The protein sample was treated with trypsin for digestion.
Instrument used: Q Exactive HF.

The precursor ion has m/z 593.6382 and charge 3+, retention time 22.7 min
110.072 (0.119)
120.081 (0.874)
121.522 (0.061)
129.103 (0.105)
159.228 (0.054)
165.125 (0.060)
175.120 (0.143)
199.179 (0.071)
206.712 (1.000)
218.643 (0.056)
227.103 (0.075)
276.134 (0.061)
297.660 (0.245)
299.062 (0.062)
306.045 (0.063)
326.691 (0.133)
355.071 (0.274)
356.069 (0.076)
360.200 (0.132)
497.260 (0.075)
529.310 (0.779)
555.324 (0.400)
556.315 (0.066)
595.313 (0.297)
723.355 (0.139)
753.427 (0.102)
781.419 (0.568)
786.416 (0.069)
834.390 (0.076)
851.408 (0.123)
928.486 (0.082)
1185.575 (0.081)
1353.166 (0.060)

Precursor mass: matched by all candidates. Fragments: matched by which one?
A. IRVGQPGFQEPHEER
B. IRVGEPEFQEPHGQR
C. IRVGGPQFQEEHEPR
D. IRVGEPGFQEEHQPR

B; IRVGEPEFQEPHGQR. Number of matched b and y ions: 1 for A, 11 for B, 1 for C and 3 for D.

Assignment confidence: 99%
Assignments: imm H 110.07, imm F 120.08, y1 175.12, int EP 227.10, int FQ 276.13, y5++ 297.66, b6++ 326.69, y3 360.20, y4 497.26, b5 555.32, y6 723.36, a7 753.43, b7 781.42, y7-NH3 834.39, y7 851.41, b8 928.49, b10 1185.58